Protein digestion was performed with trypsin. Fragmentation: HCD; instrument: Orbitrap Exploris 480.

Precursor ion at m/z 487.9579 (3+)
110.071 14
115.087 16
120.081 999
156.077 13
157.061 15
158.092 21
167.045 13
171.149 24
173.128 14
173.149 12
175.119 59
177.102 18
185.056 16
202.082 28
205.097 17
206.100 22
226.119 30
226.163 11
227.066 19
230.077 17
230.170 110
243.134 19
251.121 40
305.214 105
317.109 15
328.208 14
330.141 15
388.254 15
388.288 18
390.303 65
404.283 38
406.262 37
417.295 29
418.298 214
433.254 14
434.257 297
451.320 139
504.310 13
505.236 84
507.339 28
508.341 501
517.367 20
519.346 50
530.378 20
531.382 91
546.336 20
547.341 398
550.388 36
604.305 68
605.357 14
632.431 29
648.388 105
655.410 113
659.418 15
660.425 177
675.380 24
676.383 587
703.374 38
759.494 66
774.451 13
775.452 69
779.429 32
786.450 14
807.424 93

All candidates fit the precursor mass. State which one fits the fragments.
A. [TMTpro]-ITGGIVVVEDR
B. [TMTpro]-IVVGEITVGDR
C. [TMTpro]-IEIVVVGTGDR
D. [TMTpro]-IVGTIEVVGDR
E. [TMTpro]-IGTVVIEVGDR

Best fit: C

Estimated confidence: high, 99%
Identified fragments: y1-NH3 158.092, y1 175.119, intact tag 305.214, y3-NH3 330.141, a1 390.303, b1 418.298, y5 505.236, a2 519.346, b2 547.341, y6 604.305, a3 632.431, b3 660.425, y7 703.374, b4 759.494